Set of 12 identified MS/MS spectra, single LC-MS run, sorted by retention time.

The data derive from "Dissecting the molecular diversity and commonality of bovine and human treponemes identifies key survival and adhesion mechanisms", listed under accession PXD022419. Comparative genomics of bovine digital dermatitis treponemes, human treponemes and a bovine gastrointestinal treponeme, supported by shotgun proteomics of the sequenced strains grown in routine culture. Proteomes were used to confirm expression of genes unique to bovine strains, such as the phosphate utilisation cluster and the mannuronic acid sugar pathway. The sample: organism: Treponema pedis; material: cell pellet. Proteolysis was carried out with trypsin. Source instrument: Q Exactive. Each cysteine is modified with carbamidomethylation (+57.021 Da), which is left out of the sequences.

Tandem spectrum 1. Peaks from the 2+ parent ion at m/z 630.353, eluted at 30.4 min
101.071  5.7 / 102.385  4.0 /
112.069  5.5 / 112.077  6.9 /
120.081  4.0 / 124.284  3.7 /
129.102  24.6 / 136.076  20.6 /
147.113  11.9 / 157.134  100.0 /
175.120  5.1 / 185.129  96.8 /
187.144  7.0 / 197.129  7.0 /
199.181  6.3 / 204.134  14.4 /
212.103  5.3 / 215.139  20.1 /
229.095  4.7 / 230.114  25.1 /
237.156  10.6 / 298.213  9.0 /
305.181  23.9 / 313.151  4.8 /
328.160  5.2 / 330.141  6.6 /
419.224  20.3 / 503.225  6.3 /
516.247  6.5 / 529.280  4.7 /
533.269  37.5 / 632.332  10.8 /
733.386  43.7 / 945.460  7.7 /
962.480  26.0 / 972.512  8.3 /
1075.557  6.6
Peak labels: imm. Q at 101.071, y(1)-H2O at 129.102, y(1) at 147.113, a(2) at 157.134, b(2) at 185.129, LT-CO internal at 187.144, LT-H2O internal at 197.129, y(2) at 204.134, TQ-H2O internal at 212.103, LT internal at 215.139, TQ internal at 230.114, b(3) at 298.213, y(3) at 305.181, VNN internal at 328.160, NNT internal at 330.141, y(4) at 419.224, y(5)-NH3 at 516.247, y(10)-H2O^2+ at 529.280, y(5) at 533.269, y(6) at 632.332, y(7) at 733.386, y(9)-NH3 at 945.460, y(9) at 962.480, y(10) at 1075.557
Peptide candidates:
1. ALLTQTVNNTGK [firm]
PTMs: none
Chemical formula: C53H94N16O19

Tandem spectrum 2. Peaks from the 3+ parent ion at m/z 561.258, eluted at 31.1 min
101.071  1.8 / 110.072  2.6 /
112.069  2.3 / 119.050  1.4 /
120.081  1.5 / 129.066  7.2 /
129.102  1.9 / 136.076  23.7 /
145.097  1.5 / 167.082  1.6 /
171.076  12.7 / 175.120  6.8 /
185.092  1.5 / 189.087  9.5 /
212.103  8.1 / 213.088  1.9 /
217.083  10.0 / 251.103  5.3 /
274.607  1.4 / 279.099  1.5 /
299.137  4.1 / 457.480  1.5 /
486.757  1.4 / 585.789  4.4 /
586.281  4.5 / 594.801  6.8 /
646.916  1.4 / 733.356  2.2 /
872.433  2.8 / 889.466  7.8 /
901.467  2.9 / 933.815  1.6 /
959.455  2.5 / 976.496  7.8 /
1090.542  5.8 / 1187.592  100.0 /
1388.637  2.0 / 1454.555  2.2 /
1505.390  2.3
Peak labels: imm. F at 120.081, imm. Y at 136.076, SP-H2O internal at 167.082, y(1) at 175.120, SP internal at 185.092, a(2) at 189.087, PN internal at 212.103, DP internal at 213.088, b(2) at 217.083, DY-CO internal at 251.103, DY internal at 279.099, PNS internal at 299.137, y(10)-NH3^2+ at 585.789, y(7)-NH3 at 872.433, y(7) at 889.466, y(8) at 976.496, y(9) at 1090.542, y(10) at 1187.592
Peptide candidates:
1. TDYDPNSPANEFRR [good]
PTMs: none
Chemical formula: C71H104N22O26

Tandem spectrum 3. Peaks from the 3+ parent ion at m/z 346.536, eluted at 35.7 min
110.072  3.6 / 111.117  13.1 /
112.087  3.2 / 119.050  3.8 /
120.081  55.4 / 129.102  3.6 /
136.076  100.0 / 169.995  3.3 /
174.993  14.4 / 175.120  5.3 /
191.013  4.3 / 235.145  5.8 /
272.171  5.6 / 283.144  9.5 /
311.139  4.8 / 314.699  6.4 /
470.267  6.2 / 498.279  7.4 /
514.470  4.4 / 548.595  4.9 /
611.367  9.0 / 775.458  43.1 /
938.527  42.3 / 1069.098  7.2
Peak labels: imm. R-NH3 at 112.087, imm. F at 120.081, imm. Y at 136.076, y(1) at 175.120, a(2) at 235.145, y(2) at 272.171, YF-CO internal at 283.144, YF internal at 311.139, y(5)^2+ at 314.699, y(4)-NH3 at 498.279, y(5)-NH3 at 611.367, y(6) at 775.458, y(7) at 938.527
Peptide candidates:
1. VYFLSRPR [firm]
PTMs: none
Chemical formula: C49H76N14O11

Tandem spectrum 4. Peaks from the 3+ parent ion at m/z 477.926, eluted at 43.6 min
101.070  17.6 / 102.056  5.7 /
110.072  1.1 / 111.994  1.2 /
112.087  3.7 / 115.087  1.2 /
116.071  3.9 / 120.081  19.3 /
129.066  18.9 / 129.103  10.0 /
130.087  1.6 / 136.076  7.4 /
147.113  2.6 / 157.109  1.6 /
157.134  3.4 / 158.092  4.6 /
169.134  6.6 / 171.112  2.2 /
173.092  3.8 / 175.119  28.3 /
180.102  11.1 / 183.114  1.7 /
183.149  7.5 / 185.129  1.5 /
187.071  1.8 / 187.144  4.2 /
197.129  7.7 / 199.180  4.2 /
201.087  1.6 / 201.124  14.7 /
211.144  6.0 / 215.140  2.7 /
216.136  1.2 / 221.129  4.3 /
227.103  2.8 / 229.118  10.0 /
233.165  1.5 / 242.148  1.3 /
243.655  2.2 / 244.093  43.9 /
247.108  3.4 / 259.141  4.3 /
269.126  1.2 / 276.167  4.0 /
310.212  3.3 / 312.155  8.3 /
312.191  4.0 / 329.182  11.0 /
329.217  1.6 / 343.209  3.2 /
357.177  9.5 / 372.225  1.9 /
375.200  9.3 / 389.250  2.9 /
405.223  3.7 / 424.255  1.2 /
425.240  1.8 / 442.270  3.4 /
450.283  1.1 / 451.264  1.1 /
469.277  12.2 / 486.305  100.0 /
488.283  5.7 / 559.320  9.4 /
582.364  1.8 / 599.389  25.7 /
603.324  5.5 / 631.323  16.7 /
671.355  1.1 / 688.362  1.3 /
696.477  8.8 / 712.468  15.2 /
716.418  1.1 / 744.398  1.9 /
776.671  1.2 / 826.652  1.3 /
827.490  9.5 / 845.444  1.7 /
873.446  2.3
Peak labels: imm. E at 102.056, imm. R-NH3 at 112.087, imm. F at 120.081, y(1)-H2O at 157.109, y(1)-NH3 at 158.092, y(1) at 175.119, a(2) at 221.129, y(3) at 375.200, b(3) at 405.223, y(4) at 488.283, y(5) at 559.320, a(5) at 603.324, b(5) at 631.323, y(6) at 688.362, b(6) at 744.398, b(7) at 873.446
Peptide candidates:
1. TFRPEIEALAER [firm]
PTMs: none
Chemical formula: C63H102N18O20
Looks chimeric with: GADLLPLTR [z=2] - b(2) at 129.066, b(3) at 244.093, y(2) at 276.167, b(4) at 357.177, y(3) at 389.250, y(4) at 486.305, y(5) at 599.389, y(6) at 712.468

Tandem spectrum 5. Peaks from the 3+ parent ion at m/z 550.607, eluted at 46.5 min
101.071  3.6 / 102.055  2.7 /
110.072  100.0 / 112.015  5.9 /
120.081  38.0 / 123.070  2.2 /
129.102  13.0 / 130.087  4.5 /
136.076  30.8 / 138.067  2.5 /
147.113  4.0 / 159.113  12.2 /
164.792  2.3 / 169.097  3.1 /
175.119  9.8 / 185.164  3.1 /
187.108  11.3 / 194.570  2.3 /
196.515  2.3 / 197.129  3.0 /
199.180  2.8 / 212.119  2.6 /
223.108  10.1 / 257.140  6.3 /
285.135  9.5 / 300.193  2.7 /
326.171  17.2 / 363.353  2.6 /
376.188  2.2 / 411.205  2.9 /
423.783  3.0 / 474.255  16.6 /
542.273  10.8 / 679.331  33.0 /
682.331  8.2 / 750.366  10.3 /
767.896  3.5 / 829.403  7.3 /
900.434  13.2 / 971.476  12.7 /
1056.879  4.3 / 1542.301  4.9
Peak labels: imm. H at 110.072, imm. F at 120.081, imm. Y at 136.076, y(1) at 175.119, a(2) at 257.140, b(2) at 285.135, b(8)^2+ at 411.205, b(5) at 542.273, b(6) at 679.331, y(5) at 682.331, b(7) at 750.366, y(6) at 829.403, y(7) at 900.434, y(8) at 971.476
Peptide candidates:
1. HFVTGHAAFAYLCR [firm]
PTMs: only the fixed ones
Chemical formula: C76H108N22O18S

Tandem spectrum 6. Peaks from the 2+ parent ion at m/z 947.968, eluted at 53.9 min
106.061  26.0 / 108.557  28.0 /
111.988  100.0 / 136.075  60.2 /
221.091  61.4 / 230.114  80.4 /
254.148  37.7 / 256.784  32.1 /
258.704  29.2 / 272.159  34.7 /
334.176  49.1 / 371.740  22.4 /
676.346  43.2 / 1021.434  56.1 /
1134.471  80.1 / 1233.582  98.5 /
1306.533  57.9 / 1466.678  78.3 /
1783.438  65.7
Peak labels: imm. Y at 136.075, b(2) at 221.091, GLT-H2O internal at 254.148, GLT internal at 272.159, b(3) at 334.176, y(6) at 676.346, y(9) at 1021.434, y(11) at 1233.582
Peptide candidates:
1. YGLTQVVIDDDASEELK [good]
PTMs: none
Chemical formula: C82H131N19O32

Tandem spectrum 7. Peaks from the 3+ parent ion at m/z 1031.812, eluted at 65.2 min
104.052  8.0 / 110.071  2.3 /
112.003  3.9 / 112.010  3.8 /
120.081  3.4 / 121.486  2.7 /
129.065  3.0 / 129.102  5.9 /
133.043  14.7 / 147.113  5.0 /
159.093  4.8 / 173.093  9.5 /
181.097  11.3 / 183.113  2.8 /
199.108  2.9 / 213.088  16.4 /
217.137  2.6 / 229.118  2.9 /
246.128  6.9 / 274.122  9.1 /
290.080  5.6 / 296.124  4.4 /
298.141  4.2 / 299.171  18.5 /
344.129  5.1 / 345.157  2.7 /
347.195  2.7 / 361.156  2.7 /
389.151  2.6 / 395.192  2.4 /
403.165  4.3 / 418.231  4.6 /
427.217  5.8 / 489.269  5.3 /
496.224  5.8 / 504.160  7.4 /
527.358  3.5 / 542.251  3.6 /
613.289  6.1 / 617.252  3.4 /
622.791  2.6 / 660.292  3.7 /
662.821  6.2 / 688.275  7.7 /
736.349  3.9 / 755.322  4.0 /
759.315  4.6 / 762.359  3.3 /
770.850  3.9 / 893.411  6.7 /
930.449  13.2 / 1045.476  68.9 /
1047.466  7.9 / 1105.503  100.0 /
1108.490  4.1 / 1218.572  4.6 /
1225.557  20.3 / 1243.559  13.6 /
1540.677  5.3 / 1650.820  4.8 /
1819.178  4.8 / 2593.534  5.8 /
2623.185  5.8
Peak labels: imm. M at 104.052, imm. H at 110.071, imm. F at 120.081, y(1)-H2O at 129.102, imm. C(cam) at 133.043, y(1) at 147.113, b(2) at 173.093, PT-H2O internal at 181.097, PT internal at 199.108, DP internal at 213.088, VE internal at 229.118, CL-CO internal at 246.128, CL internal at 274.122, EC internal at 290.080, PDM internal at 344.129, CLA internal at 345.157, y(3) at 347.195, VEC internal at 389.151, ECL internal at 403.165, y(4) at 418.231, PTVE internal at 427.217, y(5) at 489.269, y(9)-NH3^2+ at 496.224, PDMC internal at 504.160, b(12)-H2O^2+ at 613.289, b(13)-H2O^2+ at 662.821, PDMCLA internal at 688.275, b(14)^2+ at 736.349, y(8) at 893.411, b(9) at 930.449, b(10) at 1045.476, y(10) at 1105.503, y(11) at 1218.572, b(12)-H2O at 1225.557, b(12) at 1243.559
Peptide candidates:
1. TAMFVHTAADPTVECLMIPDMCLAAAEK [good]
PTMs: only the fixed ones
Chemical formula: C132H213N33O42S5

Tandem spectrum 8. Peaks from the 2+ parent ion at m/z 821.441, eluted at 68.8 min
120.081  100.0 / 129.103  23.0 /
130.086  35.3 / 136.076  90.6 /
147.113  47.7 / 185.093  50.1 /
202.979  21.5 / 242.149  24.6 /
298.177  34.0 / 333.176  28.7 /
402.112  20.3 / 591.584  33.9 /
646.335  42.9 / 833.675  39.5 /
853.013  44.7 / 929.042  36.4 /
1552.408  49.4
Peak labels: y(1)-H2O at 129.103, y(1)-NH3 at 130.086, y(1) at 147.113, b(2) at 185.093, AIG internal at 242.149, b(3) at 298.177, y(3) at 333.176, y(6) at 646.335
Peptide candidates:
1. (+42.01)-AALTNEQIIEAIGEK [good]
PTMs: acetylation on the N-terminus
Chemical formula: C71H120N18O26

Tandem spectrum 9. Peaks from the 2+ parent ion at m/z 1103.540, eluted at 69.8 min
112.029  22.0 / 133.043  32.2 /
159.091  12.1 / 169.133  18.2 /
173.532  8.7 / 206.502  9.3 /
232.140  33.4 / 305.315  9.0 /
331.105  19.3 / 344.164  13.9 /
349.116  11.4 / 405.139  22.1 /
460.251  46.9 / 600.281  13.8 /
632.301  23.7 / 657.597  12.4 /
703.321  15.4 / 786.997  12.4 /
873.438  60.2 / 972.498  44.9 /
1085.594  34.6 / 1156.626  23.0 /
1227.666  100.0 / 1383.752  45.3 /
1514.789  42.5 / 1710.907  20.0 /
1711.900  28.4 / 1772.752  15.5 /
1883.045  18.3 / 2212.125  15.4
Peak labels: imm. C(cam) at 133.043, y(2) at 232.140, b(3)-H2O at 331.105, M(+15.99)PV internal at 344.164, b(3) at 349.116, y(4) at 460.251, y(6) at 632.301, y(9) at 873.438, y(10) at 972.498, y(11) at 1085.594, y(12) at 1156.626, y(13) at 1227.666, y(15) at 1383.752, y(16) at 1514.789, y(18) at 1710.907, y(18) 13C at 1711.900
Peptide candidates:
1. STCM(+15.99)PVMGVAAIVGLAGDVEGR [firm]
PTMs: oxidation on M4
Chemical formula: C91H156N26O31S3

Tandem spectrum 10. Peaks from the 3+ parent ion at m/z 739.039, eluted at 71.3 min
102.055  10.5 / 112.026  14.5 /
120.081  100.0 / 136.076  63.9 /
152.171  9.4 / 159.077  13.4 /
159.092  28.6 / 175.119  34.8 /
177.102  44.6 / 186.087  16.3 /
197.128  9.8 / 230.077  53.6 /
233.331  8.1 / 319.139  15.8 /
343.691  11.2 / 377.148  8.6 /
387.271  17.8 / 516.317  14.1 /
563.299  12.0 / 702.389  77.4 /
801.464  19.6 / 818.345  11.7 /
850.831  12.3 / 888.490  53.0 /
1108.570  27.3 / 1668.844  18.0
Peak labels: imm. E at 102.055, imm. F at 120.081, imm. Y at 136.076, GT internal at 159.077, imm. W at 159.092, y(1) at 175.119, a(2) at 177.102, NA internal at 186.087, b(3) at 319.139, y(3) at 387.271, y(4) at 516.317, y(5) at 702.389, y(6) at 801.464, y(7) at 888.490, y(9) at 1108.570
Peptide candidates:
1. GFNAFNLGTGQGYSVWEIVR [good]
PTMs: none
Chemical formula: C102H147N27O29

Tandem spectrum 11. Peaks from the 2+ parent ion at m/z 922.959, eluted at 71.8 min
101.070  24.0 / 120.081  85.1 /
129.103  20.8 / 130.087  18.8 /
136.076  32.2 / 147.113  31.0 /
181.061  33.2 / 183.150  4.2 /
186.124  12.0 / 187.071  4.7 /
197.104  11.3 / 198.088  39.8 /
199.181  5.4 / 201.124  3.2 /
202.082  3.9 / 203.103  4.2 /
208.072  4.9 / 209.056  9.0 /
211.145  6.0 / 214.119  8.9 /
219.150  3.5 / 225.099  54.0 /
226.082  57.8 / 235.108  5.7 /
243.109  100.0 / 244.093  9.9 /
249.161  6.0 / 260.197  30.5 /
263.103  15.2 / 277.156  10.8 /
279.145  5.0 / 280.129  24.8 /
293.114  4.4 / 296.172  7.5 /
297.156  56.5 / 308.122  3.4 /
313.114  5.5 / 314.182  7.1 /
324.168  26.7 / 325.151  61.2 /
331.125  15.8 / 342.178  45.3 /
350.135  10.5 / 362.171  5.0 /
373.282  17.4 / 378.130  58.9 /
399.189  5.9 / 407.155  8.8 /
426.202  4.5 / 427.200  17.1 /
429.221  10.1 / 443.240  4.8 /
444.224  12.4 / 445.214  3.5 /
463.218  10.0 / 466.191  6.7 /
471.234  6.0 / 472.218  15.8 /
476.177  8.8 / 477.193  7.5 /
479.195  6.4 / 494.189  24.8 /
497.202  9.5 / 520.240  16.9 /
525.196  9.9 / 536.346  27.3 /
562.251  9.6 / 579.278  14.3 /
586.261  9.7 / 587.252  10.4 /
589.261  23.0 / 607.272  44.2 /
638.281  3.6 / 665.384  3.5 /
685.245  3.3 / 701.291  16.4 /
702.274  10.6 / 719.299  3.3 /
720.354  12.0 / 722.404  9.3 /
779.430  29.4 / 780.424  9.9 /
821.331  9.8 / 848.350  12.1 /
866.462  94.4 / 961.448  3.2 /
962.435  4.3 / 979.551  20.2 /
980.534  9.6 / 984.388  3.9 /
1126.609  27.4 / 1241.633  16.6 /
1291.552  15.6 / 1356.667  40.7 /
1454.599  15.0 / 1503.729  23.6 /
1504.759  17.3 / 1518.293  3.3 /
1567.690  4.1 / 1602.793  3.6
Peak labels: a(1) at 101.070, imm. F at 120.081, y(1)-H2O at 129.103, y(1)-NH3 at 130.087, imm. Y at 136.076, y(1) at 147.113, NV-CO internal at 186.124, GE internal at 187.071, IS internal at 201.124, SGG internal at 202.082, NV internal at 214.119, b(2)-H2O at 225.099, b(2)-NH3 at 226.082, FD-CO internal at 235.108, b(2) at 243.109, GGE internal at 244.093, YL-CO internal at 249.161, y(2) at 260.197, FD internal at 263.103, YL internal at 277.156, EY internal at 293.114, a(3) at 314.182, b(3)-H2O at 324.168, b(3)-NH3 at 325.151, SGGE internal at 331.125, b(3) at 342.178, GEY internal at 350.135, VFD internal at 362.171, y(3) at 373.282, FDD internal at 378.130, GGEY internal at 407.155, DFIS internal at 463.218, b(4)-H2O at 471.234, b(4)-NH3 at 472.218, FDDF internal at 525.196, y(4) at 536.346, b(5)-H2O at 586.261, b(5)-NH3 at 587.252, y(5) at 665.384, b(6)-H2O at 701.291, b(6)-NH3 at 702.274, b(6) at 719.299, y(6) at 722.404, y(7) at 779.430, b(7)-H2O at 848.350, y(8) at 866.462, b(8)-H2O at 961.448, b(8)-NH3 at 962.435, y(9) at 979.551, y(10) at 1126.609, y(11) at 1241.633, b(12)-H2O at 1291.552, y(12) at 1356.667, b(13)-H2O at 1454.599, y(13) at 1503.729, b(14)-H2O at 1567.690, y(14) at 1602.793
Peptide candidates:
1. QNVFDDFISGGEYLIK [firm]
PTMs: none
Chemical formula: C85H125N19O27

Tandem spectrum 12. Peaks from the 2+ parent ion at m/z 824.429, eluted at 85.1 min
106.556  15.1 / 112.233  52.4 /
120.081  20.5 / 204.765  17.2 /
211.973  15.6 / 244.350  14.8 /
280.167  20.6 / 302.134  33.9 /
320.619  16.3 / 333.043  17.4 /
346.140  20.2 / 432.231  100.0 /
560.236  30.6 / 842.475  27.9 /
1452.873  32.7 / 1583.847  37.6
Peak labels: imm. F at 120.081, SVD internal at 302.134, b(3) at 346.140, y(4) at 432.231, b(5) at 560.236, y(8) at 842.475
Peptide candidates:
1. (-17.03)-QFSVDVFPVTIPMGK [good]
PTMs: cyclisation to pyroglutamate on the N-terminus
Chemical formula: C78H118N16O21S